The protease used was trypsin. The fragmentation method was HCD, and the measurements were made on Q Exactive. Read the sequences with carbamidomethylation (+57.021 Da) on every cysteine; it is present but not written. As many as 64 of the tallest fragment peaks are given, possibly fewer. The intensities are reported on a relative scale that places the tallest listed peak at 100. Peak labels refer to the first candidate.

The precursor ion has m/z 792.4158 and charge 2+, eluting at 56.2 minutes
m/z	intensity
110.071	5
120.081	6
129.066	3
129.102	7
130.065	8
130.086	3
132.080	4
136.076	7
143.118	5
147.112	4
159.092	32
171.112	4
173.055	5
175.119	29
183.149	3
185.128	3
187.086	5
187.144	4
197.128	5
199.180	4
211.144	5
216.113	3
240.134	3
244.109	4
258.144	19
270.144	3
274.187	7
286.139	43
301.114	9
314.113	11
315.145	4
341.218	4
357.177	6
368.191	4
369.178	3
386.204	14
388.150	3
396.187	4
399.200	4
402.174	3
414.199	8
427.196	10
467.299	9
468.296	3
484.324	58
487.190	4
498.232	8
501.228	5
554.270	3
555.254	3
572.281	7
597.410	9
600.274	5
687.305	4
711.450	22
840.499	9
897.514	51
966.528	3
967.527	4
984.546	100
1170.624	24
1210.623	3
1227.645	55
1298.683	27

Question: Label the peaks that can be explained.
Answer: y9 984.546 | y4 484.324 | y11 1227.645 | y8 897.514 | b3 286.139 | imm. W 159.092 | y1 175.119 | y12 1298.683 | y10 1170.624 | y6 711.450 | a3 258.144 | a5 386.204 | int GEN 301.114 | y7 840.499 | y5 597.410 | y4-NH3 467.299 | b5 414.199 | a6 572.281 | y2 274.187 | b4 357.177 | int LP 211.144 | b2 173.055 | b6 600.274 | int GI-CO 143.118 | int GI 171.112 | int AGW 315.145 | int GW 244.109 | y9-NH3 967.527 | b7 687.305 | b5-H2O 396.187 | int AG 129.066 | y11-NH3 1210.623 | int IA 185.128 | int AGWS 402.174 | y9-H2O 966.528 | int GW-CO 216.113 | int LP-CO 183.149

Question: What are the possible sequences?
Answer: DGIAGWSGENLPLVR, secure

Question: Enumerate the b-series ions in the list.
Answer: b2, b3, b4, b5, b6 and b7.

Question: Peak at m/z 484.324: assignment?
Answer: It is y4 at m/z 484.324: the last 4 residues (PLVR), charge 1+.

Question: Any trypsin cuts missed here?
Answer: Missed cleavages: none.